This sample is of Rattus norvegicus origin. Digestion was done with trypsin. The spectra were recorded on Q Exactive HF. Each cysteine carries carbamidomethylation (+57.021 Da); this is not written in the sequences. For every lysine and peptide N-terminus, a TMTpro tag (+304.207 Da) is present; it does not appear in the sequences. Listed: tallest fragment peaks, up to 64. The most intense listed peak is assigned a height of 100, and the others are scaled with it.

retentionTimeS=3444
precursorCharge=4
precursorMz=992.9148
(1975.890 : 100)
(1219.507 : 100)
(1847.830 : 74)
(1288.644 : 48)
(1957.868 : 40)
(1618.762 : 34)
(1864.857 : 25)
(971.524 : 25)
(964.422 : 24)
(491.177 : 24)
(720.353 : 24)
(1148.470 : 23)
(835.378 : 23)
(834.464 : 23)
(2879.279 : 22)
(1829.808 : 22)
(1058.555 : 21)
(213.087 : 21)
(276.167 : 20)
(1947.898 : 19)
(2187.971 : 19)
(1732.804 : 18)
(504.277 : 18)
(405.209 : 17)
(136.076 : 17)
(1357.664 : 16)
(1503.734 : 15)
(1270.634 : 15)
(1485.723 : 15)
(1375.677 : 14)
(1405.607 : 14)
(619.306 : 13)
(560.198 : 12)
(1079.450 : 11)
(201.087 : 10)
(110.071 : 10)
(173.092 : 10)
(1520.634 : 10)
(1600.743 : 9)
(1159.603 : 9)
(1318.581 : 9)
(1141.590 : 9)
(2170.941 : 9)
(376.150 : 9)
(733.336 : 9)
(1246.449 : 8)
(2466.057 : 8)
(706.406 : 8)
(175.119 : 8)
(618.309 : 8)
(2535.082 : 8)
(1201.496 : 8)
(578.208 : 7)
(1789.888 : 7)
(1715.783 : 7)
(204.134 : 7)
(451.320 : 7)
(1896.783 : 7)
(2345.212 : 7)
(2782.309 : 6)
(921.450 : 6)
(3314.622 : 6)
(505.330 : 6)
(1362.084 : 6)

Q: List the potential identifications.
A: TVSNQHSTESQDNDQPDYDSVAS[Phospho]DEDTDVETR
How sure: confident

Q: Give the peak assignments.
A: 175.119 y1; 276.167 y2; 405.209 y3; 504.277 y4; 619.306 y5; 720.353 y6; 835.378 y7; 964.422 y8; 1079.450 y9; 1246.449 y10; 505.330 b2; 706.406 b4; 834.464 b5; 971.524 b6; 1058.555 b7; 1159.603 b8; 1288.644 b9; 1375.677 b10; 1503.734 b11; 1618.762 b12; 1732.804 b13; 1847.830 b14; 1975.890 b15; 2187.971 b17; 2466.057 b19; 1148.470 y10-H3PO4; 1219.507 y11-H3PO4; 1318.581 y12-H3PO4; 1405.607 y13-H3PO4; 1520.634 y14-H3PO4; 1141.590 b8-H2O; 1270.634 b9-H2O; 1357.664 b10-H2O; 1485.723 b11-H2O; 1600.743 b12-H2O; 1715.783 b13-NH3; 1829.808 b14-H2O; 1957.868 b15-H2O; 2170.941 b17-NH3; 2535.082 b20-H2O; 1947.898 a15; 213.087 int(PD); 376.150 int(PDY); 491.177 int(PDYD); 578.208 int(PDYDS); 110.071 Imm-H; 136.076 Imm-Y